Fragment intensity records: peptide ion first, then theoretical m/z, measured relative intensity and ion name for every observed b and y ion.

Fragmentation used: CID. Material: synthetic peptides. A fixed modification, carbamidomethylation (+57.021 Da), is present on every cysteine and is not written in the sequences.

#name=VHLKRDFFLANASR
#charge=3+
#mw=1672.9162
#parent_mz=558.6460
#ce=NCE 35
1227.700 Th / 1 = b10
1196.617 Th / 1 = y10
1156.663 Th / 1 = b9
1043.578 Th / 1 = b8
1040.516 Th / 1 = y9
925.489 Th / 3 = y8
896.510 Th / 1 = b7
787.931 Th / 5 = y13²⁺
778.421 Th / 3 = y7
750.410 Th / 2 = b13²⁺
749.442 Th / 2 = b6
719.402 Th / 100 = y12²⁺
706.893 Th / 1 = b12²⁺
671.375 Th / 2 = b11²⁺
662.860 Th / 17 = y11²⁺
634.415 Th / 1 = b5
631.352 Th / 11 = y6
614.353 Th / 9 = b10²⁺
598.812 Th / 4 = y10²⁺
578.835 Th / 13 = b9²⁺
522.293 Th / 11 = b8²⁺
518.268 Th / 19 = y5
478.314 Th / 1 = b4
463.248 Th / 1 = y8²⁺
448.759 Th / 4 = b7²⁺
447.231 Th / 8 = y4
375.224 Th / 4 = b6²⁺
350.219 Th / 6 = b3
333.188 Th / 1 = y3
317.711 Th / 1 = b5²⁺
316.180 Th / 1 = y6²⁺
262.151 Th / 1 = y2
237.135 Th / 14 = b2
224.119 Th / 1 = y4²⁺
175.119 Th / 1 = y1
167.098 Th / 1 = y3²⁺

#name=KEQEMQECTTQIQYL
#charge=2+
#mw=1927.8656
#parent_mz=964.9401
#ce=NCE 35
1800.778 Th / 1 = y14
1797.778 Th / 1 = b14
1671.735 Th / 1 = y13
1634.715 Th / 6 = b13
1543.677 Th / 1 = y12
1506.656 Th / 42 = b12
1414.634 Th / 3 = y11
1393.572 Th / 22 = b11
1283.594 Th / 8 = y10
1265.514 Th / 16 = b10
1164.466 Th / 11 = b9
1155.535 Th / 7 = y9
1063.418 Th / 10 = b8
1026.492 Th / 7 = y8
903.388 Th / 19 = b7
899.393 Th / 100 = b14²⁺
866.462 Th / 4 = y7
817.861 Th / 26 = b13²⁺
774.345 Th / 14 = b6
765.414 Th / 3 = y6
753.832 Th / 18 = b12²⁺
697.290 Th / 7 = b11²⁺
664.366 Th / 4 = y5
646.286 Th / 12 = b5
633.260 Th / 1 = b10²⁺
582.737 Th / 1 = b9²⁺
536.308 Th / 5 = y4
532.213 Th / 1 = b8²⁺
515.246 Th / 4 = b4
452.197 Th / 1 = b7²⁺
423.224 Th / 8 = y3
386.203 Th / 1 = b3
295.165 Th / 2 = y2

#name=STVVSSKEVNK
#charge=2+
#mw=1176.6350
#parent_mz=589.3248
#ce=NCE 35
1090.610 Th / 1 = y10
1031.537 Th / 18 = b10
989.563 Th / 12 = y9
917.494 Th / 14 = b9
890.494 Th / 53 = y8
818.425 Th / 14 = b8
791.426 Th / 100 = y7
704.394 Th / 37 = y6
689.383 Th / 5 = b7
617.362 Th / 9 = y5
561.288 Th / 13 = b6
545.809 Th / 15 = y10²⁺
516.272 Th / 1 = b10²⁺
495.285 Th / 80 = y9²⁺
489.267 Th / 38 = y4
474.256 Th / 16 = b5
459.251 Th / 1 = b9²⁺
445.751 Th / 35 = y8²⁺
409.716 Th / 2 = b8²⁺
396.217 Th / 6 = y7²⁺
387.224 Th / 18 = b4
360.224 Th / 14 = y3
352.701 Th / 1 = y6²⁺
345.195 Th / 5 = b7²⁺
309.184 Th / 4 = y5²⁺
288.155 Th / 19 = b3
261.156 Th / 11 = y2
189.087 Th / 4 = b2

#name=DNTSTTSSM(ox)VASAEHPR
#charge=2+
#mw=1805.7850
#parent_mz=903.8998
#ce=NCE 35
1577.722 Th / 1 = y15
1535.628 Th / 88 = b15
1389.643 Th / 21 = y13
1288.595 Th / 44 = y12
1269.526 Th / 2 = b13
1198.489 Th / 14 = b12
1187.547 Th / 77 = y11
1111.457 Th / 7 = b11
1100.515 Th / 54 = y10
1040.420 Th / 8 = b10
1013.483 Th / 27 = y9
866.448 Th / 55 = y8
846.386 Th / 84 = y16²⁺
816.844 Th / 1 = b16²⁺
794.316 Th / 3 = b8
789.365 Th / 24 = y15²⁺
768.318 Th / 16 = b15²⁺
767.379 Th / 98 = y7
738.841 Th / 13 = y14²⁺
707.284 Th / 7 = b7
696.342 Th / 100 = y6
695.325 Th / 17 = y13²⁺
644.801 Th / 15 = y12²⁺
620.252 Th / 1 = b6
609.310 Th / 45 = y5
594.277 Th / 6 = y11²⁺
538.273 Th / 30 = y4
519.205 Th / 2 = b5
409.231 Th / 63 = y3
331.125 Th / 3 = b3
272.172 Th / 30 = y2

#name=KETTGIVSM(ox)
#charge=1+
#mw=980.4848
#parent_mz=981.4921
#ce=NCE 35
853.397 Th / 5 = y8
816.446 Th / 54 = b8
729.414 Th / 100 = b7
724.355 Th / 8 = y7
630.346 Th / 54 = b6
623.307 Th / 7 = y6
522.259 Th / 2 = y5
517.262 Th / 4 = b5
465.238 Th / 1 = y4
460.240 Th / 4 = b4
359.193 Th / 3 = b3
352.154 Th / 3 = y3

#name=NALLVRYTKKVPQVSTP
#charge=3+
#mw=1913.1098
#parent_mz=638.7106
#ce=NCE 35
1502.869 Th / 1 = y13
1403.801 Th / 1 = y12
1383.847 Th / 1 = b12
1286.794 Th / 1 = b11
1247.699 Th / 1 = y11
1187.726 Th / 1 = b10
1084.636 Th / 1 = y10
1059.631 Th / 2 = b9
983.588 Th / 1 = y9
931.536 Th / 2 = b8
900.541 Th / 100 = y16²⁺
900.031 Th / 68 = b16²⁺
865.022 Th / 16 = y15²⁺
855.493 Th / 2 = y8
849.507 Th / 36 = b15²⁺
830.488 Th / 1 = b7
808.480 Th / 20 = y14²⁺
756.456 Th / 8 = b13²⁺
751.938 Th / 11 = y13²⁺
727.398 Th / 1 = y7
702.404 Th / 1 = y12²⁺
692.427 Th / 1 = b12²⁺
667.425 Th / 1 = b6
643.901 Th / 4 = b11²⁺
628.330 Th / 2 = y6
624.353 Th / 2 = y11²⁺
542.822 Th / 1 = y10²⁺
531.277 Th / 1 = y5
530.319 Th / 1 = b9²⁺
511.324 Th / 1 = b5
492.298 Th / 1 = y9²⁺
466.272 Th / 1 = b8²⁺
428.250 Th / 1 = y8²⁺
415.748 Th / 1 = b7²⁺
412.255 Th / 4 = b4
403.219 Th / 1 = y4
334.216 Th / 1 = b6²⁺
304.150 Th / 1 = y3
299.171 Th / 10 = b3
217.118 Th / 3 = y2
186.087 Th / 1 = b2

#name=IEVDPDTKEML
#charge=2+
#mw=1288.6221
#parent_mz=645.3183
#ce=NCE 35
1176.545 Th / 1 = y10
1158.535 Th / 11 = b10
1047.503 Th / 18 = y9
1027.494 Th / 20 = b9
948.434 Th / 13 = y8
898.452 Th / 2 = b8
833.407 Th / 26 = y7
770.357 Th / 3 = b7
736.355 Th / 1 = y6
669.309 Th / 2 = b6
621.328 Th / 10 = y5
588.776 Th / 12 = y10²⁺
579.771 Th / 37 = b10²⁺
554.282 Th / 1 = b5
524.255 Th / 7 = y9²⁺
520.280 Th / 2 = y4
514.251 Th / 100 = b9²⁺
457.229 Th / 27 = b4
417.207 Th / 6 = y7²⁺
392.185 Th / 1 = y3
342.202 Th / 6 = b3
311.167 Th / 1 = y5²⁺
263.142 Th / 3 = y2
243.134 Th / 20 = b2

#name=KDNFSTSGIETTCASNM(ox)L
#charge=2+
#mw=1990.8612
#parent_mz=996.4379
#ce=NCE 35
1748.747 Th / 2 = y16
1713.738 Th / 10 = b16
1634.704 Th / 3 = y15
1599.696 Th / 17 = b15
1512.663 Th / 22 = b14
1487.635 Th / 9 = y14
1441.626 Th / 16 = b13
1400.603 Th / 12 = y13
1299.556 Th / 20 = y12
1281.596 Th / 33 = b12
1212.524 Th / 19 = y11
1180.548 Th / 26 = b11
1155.502 Th / 6 = y10
1079.500 Th / 51 = b10
1042.418 Th / 52 = y9
950.458 Th / 87 = b9
930.891 Th / 100 = b17²⁺
913.375 Th / 61 = y8
857.373 Th / 9 = b16²⁺
837.374 Th / 13 = b8
812.328 Th / 22 = y7
800.351 Th / 4 = b15²⁺
780.352 Th / 18 = b7
721.317 Th / 3 = b13²⁺
711.280 Th / 31 = y6
693.320 Th / 20 = b6
641.302 Th / 2 = b12²⁺
592.273 Th / 9 = b5
590.778 Th / 4 = b11²⁺
551.249 Th / 8 = y5
540.254 Th / 1 = b10²⁺
505.241 Th / 7 = b4
480.212 Th / 10 = y4
393.180 Th / 8 = y3
358.172 Th / 1 = b3
279.137 Th / 1 = y2

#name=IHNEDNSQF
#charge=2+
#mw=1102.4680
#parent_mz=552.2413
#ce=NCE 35
990.391 Th / 1 = y8
938.396 Th / 75 = b8
853.332 Th / 4 = y7
810.338 Th / 19 = b7
739.289 Th / 1 = y6
723.306 Th / 32 = b6
610.247 Th / 7 = y5
609.263 Th / 13 = b5
495.220 Th / 8 = y4
494.236 Th / 9 = b4
469.702 Th / 100 = b8²⁺
405.672 Th / 22 = b7²⁺
381.177 Th / 13 = y3
365.193 Th / 2 = b3
362.156 Th / 3 = b6²⁺
294.145 Th / 10 = y2
251.150 Th / 6 = b2
166.086 Th / 17 = y1

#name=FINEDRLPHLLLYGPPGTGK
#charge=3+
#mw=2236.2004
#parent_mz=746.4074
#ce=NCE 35
1863.012 Th / 1 = y17
1681.906 Th / 1 = b14
1624.885 Th / 1 = b13
1462.842 Th / 1 = y14
1461.821 Th / 1 = b12
1349.758 Th / 1 = y13
1348.737 Th / 1 = b11
1252.705 Th / 1 = y12
1235.653 Th / 1 = b10
1122.569 Th / 6 = b9
1115.646 Th / 7 = y11
1046.055 Th / 3 = b19²⁺
1045.573 Th / 3 = y19²⁺
1017.544 Th / 4 = b18²⁺
1002.562 Th / 27 = y10
989.031 Th / 30 = y18²⁺
985.510 Th / 2 = b8
938.509 Th / 1 = b16²⁺
932.010 Th / 2 = y17²⁺
889.478 Th / 37 = y9
888.457 Th / 9 = b7
867.489 Th / 6 = y16²⁺
841.457 Th / 41 = b14²⁺
812.946 Th / 37 = b13²⁺
809.975 Th / 17 = y15²⁺
776.394 Th / 52 = y8
775.373 Th / 2 = b6
731.924 Th / 73 = y14²⁺
731.414 Th / 73 = b12²⁺
675.382 Th / 100 = y13²⁺
674.872 Th / 100 = b11²⁺
626.856 Th / 1 = y12²⁺
619.272 Th / 16 = b5
618.330 Th / 73 = b10²⁺
613.330 Th / 40 = y7
561.788 Th / 51 = b9²⁺
558.327 Th / 2 = y11²⁺
556.309 Th / 26 = y6
504.245 Th / 1 = b4
501.785 Th / 1 = y10²⁺
493.259 Th / 1 = b8²⁺
459.256 Th / 3 = y5
445.243 Th / 1 = y9²⁺
388.701 Th / 1 = y8²⁺
375.203 Th / 1 = b3
362.203 Th / 1 = y4
307.169 Th / 1 = y7²⁺
305.182 Th / 1 = y3
278.658 Th / 1 = y6²⁺
261.160 Th / 1 = b2
230.132 Th / 1 = y5²⁺

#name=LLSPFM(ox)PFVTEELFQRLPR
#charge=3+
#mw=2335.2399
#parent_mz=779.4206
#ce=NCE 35
1534.838 Th / 1 = y12
1387.769 Th / 1 = y11
1288.701 Th / 1 = y10
1278.644 Th / 4 = b11
1187.653 Th / 1 = y9
1149.601 Th / 1 = b10
1112.085 Th / 5 = y18²⁺
1081.571 Th / 4 = b18²⁺
1058.611 Th / 19 = y8
1048.554 Th / 22 = b9
1033.045 Th / 8 = b17²⁺
1012.027 Th / 100 = y16²⁺
976.503 Th / 5 = b16²⁺
949.485 Th / 8 = b8
929.568 Th / 3 = y7
889.967 Th / 13 = y14²⁺
816.484 Th / 28 = y6
816.449 Th / 28 = y13²⁺
802.417 Th / 3 = b7
767.922 Th / 9 = y12²⁺
705.364 Th / 23 = b6
694.388 Th / 13 = y11²⁺
669.415 Th / 23 = y5
644.854 Th / 13 = y10²⁺
594.330 Th / 7 = y9²⁺
558.329 Th / 3 = b5
465.288 Th / 3 = y7²⁺
411.260 Th / 1 = b4
385.256 Th / 4 = y3
335.211 Th / 1 = y5²⁺
314.207 Th / 14 = b3
272.172 Th / 1 = y2
271.182 Th / 1 = y4²⁺
227.175 Th / 5 = b2

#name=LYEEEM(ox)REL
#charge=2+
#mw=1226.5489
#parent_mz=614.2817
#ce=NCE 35
1114.472 Th / 4 = y8
1096.462 Th / 4 = b8
967.419 Th / 6 = b7
951.409 Th / 75 = y7
822.366 Th / 36 = y6
811.318 Th / 4 = b6
693.324 Th / 24 = y5
664.282 Th / 6 = b5
564.281 Th / 15 = y4
557.740 Th / 23 = y8²⁺
548.734 Th / 100 = b8²⁺
535.240 Th / 34 = b4
484.213 Th / 5 = b7²⁺
476.208 Th / 7 = y7²⁺
417.246 Th / 14 = y3
406.197 Th / 13 = b3
347.165 Th / 1 = y5²⁺
277.155 Th / 31 = b2
261.145 Th / 1 = y2